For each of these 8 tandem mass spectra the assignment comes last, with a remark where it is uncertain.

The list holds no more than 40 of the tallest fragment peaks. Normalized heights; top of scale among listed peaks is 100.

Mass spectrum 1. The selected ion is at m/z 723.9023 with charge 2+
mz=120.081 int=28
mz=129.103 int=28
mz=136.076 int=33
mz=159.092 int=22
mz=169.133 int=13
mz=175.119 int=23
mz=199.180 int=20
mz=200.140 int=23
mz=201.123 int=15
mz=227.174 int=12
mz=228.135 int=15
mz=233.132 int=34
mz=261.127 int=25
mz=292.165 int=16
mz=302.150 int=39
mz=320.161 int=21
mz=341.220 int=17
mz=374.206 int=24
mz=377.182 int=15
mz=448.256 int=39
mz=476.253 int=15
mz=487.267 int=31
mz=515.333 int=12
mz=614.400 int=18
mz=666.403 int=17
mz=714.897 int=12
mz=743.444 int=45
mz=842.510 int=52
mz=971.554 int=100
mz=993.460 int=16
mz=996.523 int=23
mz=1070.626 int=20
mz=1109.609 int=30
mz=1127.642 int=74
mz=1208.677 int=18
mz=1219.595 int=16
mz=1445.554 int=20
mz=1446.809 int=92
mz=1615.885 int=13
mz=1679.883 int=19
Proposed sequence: K(+27.99)YGVEVEVLNLR
Confidence in the match: leaning
Could also be: (+27.99)-KYGVEVEVLNLR [doubtful]
These differ only in where the modification sits.
Protein: Pyruvate dehydrogenase E1 component subunit beta (SMACR_01215, A0A8S8ZN94)
Matched peaks, assuming the first: y(1) = 175.12, y(4) = 515.33, y(5) = 614.40, y(6) = 743.44, y(7) = 842.51, y(8) = 971.55, y(9) = 1070.63, y(10) = 1127.64, b(2) = 320.16, b(3) = 377.18, b(4) = 476.25, b(2)-H2O = 302.15, a(1) = 129.10, a(2) = 292.17, a(4) = 448.26, precursor-H2O++ = 714.90, int. LN-CO = 200.14, int. LN = 228.14, int. LNL = 341.22, imm(Y) = 136.08

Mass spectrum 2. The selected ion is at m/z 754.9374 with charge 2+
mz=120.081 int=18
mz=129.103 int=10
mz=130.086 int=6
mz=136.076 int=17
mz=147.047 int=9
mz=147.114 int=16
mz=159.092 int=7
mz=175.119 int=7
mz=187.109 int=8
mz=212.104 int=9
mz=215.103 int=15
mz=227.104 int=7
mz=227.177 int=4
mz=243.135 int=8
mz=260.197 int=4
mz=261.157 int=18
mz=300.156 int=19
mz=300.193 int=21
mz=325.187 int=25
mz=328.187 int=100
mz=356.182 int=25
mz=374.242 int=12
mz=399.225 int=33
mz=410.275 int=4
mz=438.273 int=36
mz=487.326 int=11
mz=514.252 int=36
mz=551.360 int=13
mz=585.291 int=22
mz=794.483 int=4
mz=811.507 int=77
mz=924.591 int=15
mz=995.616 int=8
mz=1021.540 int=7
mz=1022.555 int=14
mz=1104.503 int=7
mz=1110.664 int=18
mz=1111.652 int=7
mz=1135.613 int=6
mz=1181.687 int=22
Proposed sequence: (+27.99)-SVLADALPNLLINK
Confidence in the match: fairly confident
Chemical formula: C68H117N17O21; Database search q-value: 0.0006; Protein: NAD-specific glutamate dehydrogenase (SMACR_01896, A0A8S8ZTD9)
Matched peaks: y(1) = 147.11, y(2) = 261.16, y(3) = 374.24, y(4) = 487.33, y(7) = 811.51, y(8) = 924.59, y(10) = 1110.66, y(11) = 1181.69, b(2) = 215.10, b(3) = 328.19, b(4) = 399.23, b(5) = 514.25, b(6) = 585.29, b(10) = 1022.56, y(1)-H2O = 129.10, y(1)-NH3 = 130.09, y(7)-NH3 = 794.48, a(2) = 187.11, a(3) = 300.19, int. PN = 212.10, int. LL = 227.18, int. LAD = 300.16, int. LPN = 325.19, int. LPNL = 438.27, int. PNLLI = 551.36

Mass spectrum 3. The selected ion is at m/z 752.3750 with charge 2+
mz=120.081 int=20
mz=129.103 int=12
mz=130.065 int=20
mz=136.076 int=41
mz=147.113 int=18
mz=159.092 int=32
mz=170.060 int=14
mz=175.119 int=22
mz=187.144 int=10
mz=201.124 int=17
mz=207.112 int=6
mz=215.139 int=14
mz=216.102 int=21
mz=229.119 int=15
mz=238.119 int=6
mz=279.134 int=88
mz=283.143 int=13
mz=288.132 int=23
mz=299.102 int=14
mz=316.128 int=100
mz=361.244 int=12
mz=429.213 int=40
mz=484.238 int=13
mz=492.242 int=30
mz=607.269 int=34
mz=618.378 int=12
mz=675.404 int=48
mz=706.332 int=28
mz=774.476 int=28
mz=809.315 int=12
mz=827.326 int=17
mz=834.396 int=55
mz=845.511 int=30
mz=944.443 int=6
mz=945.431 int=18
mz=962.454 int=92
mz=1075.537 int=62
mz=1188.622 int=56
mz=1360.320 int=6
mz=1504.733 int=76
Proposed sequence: WELLQQVDTS(+27.99)TR
Confidence in the match: tentative
Could also be: WELLQQVDTST(+27.99)R [doubtful]; WELLQQVDT(+27.99)STR [doubtful]
These differ only in where the modification sits.
Protein: Keratin, type II cytoskeletal 1 (KRT1, P04264)
Matched peaks, assuming the first: y(1) = 175.12, y(4) = 492.24, y(5) = 607.27, y(6) = 706.33, y(7) = 834.40, y(8) = 962.45, y(9) = 1075.54, y(10) = 1188.62, b(2) = 316.13, b(3) = 429.21, y(8)-H2O = 944.44, y(8)-NH3 = 945.43, a(2) = 288.13, imm(W) = 159.09

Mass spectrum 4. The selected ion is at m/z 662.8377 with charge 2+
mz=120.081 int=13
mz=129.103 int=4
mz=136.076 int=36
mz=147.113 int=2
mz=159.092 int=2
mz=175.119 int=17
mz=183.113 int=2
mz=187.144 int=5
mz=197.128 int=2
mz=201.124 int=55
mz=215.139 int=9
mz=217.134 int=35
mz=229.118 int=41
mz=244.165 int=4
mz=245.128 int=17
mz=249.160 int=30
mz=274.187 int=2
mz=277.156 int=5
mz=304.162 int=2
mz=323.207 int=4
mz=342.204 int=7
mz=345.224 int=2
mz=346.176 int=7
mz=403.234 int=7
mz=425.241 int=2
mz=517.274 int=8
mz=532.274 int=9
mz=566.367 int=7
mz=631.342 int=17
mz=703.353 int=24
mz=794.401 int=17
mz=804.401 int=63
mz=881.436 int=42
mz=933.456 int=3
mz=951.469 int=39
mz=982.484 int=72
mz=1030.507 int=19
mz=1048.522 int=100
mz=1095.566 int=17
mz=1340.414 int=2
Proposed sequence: LYPFTWD(+57.02)AVR
Confidence in the match: fairly confident
Chemical formula: C64H89N15O16; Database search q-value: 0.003; Protein: Maltose/maltodextrin-binding periplasmic protein (malE, P0AEX9)
Matched peaks: y(1) = 175.12, y(2) = 274.19, y(3) = 345.22, y(4) = 517.27, y(5) = 703.35, y(6) = 804.40, y(7) = 951.47, y(8) = 1048.52, b(2) = 277.16, y(7)-H2O = 933.46, y(8)-H2O = 1030.51, a(2) = 249.16, int. PF-CO = 217.13, int. PF = 245.13, int. PFT = 346.18, imm(F) = 120.08, imm(Y) = 136.08, imm(W) = 159.09

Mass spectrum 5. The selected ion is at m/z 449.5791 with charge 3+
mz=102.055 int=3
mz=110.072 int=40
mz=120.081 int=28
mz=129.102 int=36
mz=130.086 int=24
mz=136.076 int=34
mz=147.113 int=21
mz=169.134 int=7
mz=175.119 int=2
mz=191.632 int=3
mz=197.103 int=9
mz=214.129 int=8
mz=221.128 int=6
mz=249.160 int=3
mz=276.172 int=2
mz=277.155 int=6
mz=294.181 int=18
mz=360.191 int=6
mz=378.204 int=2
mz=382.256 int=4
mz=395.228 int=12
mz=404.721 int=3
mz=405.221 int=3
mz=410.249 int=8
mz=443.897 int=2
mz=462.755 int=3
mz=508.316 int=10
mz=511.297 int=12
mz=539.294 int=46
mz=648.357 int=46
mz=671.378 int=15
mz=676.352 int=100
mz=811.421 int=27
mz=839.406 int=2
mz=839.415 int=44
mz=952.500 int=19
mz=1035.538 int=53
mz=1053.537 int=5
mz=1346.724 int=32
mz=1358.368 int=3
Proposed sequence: GRPVEHYLTFK
Confidence in the match: confident
Chemical formula: C63H95N17O16; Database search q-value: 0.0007; Protein: sphingolipid C(9)-methyltransferase (SMACR_02133, A0A8S8ZW78); Cleavage: one end was not made by the enzyme
Matched peaks: y(1) = 147.11, y(2) = 294.18, y(3) = 395.23, y(4) = 508.32, y(5) = 671.38, y(6)++ = 404.72, b(2) = 214.13, b(4) = 410.25, b(5) = 539.29, b(6) = 676.35, b(7) = 839.42, b(8) = 952.50, b(9) = 1053.54, y(1)-H2O = 129.10, y(1)-NH3 = 130.09, y(2)-H2O = 276.17, y(2)-NH3 = 277.16, y(3)-NH3 = 378.20, b(2)-NH3 = 197.10, b(9)-H2O = 1035.54, a(4) = 382.26, a(5) = 511.30, a(6) = 648.36, a(7) = 811.42, precursor-NH3+++ = 443.90, precursor = 1346.72, imm(E) = 102.06, imm(H) = 110.07, imm(F) = 120.08, imm(Y) = 136.08, y(6)++ M+1 = 405.22

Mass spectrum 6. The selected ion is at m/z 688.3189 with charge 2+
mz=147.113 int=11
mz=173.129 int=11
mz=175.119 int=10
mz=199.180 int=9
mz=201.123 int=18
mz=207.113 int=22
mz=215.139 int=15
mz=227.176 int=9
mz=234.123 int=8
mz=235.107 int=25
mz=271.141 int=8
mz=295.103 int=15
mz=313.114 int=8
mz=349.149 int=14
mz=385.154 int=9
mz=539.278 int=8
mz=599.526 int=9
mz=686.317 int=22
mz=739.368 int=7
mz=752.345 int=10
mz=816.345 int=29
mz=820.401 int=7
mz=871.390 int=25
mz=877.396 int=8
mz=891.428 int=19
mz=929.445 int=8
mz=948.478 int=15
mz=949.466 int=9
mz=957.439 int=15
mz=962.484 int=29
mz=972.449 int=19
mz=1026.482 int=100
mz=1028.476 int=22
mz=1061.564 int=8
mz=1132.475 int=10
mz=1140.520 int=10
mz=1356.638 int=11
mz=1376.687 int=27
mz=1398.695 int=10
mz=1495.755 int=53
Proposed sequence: YANPLTEEM(+15.99)YK with an M+1 precursor
Confidence in the match: confident
Chemical formula: C61H91N13O21S; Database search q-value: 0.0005; Protein: Ferrochelatase (SMACR_00926, A0A8S8ZUQ3)
Matched peaks: y(1) = 147.11, y(6) = 816.35, y(8) = 1026.48, y(9) = 1140.52, b(2) = 235.11, b(3) = 349.15, y(6)-CH4SO = 752.35, y(8)-CH4SO = 962.48, a(2) = 207.11

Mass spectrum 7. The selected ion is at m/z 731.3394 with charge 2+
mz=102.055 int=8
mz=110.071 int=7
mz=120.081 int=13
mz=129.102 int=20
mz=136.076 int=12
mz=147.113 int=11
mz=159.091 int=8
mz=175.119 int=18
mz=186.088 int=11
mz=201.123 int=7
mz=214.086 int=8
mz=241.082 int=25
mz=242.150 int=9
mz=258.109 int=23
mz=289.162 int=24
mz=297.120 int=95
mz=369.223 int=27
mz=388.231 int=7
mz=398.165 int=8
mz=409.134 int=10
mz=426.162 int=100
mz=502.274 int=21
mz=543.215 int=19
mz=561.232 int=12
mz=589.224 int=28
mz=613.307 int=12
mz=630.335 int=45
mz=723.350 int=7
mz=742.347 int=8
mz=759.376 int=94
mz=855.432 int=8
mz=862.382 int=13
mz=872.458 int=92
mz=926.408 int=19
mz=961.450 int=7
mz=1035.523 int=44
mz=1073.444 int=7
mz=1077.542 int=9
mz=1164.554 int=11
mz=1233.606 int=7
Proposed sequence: AGIFM(+15.99)GSYDEVEK
Confidence in the match: leaning
Matched peaks: y(1) = 147.11, y(8) = 926.41, y(9) = 1073.44, b(3) = 242.15, y(1)-H2O = 129.10, imm(E) = 102.06, imm(F) = 120.08, imm(Y) = 136.08

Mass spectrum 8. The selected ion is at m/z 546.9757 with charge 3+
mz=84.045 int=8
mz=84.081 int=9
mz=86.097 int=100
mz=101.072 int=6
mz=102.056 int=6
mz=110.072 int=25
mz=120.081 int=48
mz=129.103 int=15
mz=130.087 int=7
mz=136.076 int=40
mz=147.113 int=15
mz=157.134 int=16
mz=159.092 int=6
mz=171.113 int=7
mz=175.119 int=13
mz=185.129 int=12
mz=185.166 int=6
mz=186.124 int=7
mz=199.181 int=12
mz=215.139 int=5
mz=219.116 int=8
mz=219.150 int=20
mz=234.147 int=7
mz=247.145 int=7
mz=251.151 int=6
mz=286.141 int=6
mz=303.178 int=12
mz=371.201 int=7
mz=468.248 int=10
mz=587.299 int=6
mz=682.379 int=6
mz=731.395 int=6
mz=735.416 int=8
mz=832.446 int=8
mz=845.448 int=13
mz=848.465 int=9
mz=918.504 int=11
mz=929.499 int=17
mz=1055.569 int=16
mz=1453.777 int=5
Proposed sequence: IAEGVLHGLTYLHSK with an M+1 precursor
Confidence in the match: fairly confident
Chemical formula: C75H120N20O21; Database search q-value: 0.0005; Protein: MEK1 (mek1, A0A8S8ZES9)
Matched peaks: y(1) = 147.11, y(2) = 234.15, y(3) = 371.20, y(8) = 918.50, y(9) = 1055.57, y(13) = 1453.78, b(2) = 185.13, y(1)-H2O = 129.10, y(1)-NH3 = 130.09, a(2) = 157.13, int. GL = 171.11, int. LT = 215.14, int. LH = 251.15, int. EGV = 286.14, imm(E-H2O) = 84.05, imm(K-NH3) = 84.08, imm(L/I) = 86.10, imm(E) = 102.06, imm(H) = 110.07, imm(Y) = 136.08

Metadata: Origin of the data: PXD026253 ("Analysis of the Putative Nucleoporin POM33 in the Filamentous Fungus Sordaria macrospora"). The sample derives from Sordaria macrospora. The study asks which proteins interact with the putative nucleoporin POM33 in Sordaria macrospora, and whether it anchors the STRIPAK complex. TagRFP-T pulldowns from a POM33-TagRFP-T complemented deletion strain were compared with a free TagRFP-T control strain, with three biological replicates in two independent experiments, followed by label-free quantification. The peptides result from digestion with trypsin. The mass spectrometer was Q Exactive HF. Where isotope peaks gave a fragment's charge, it was converted to its singly charged m/z.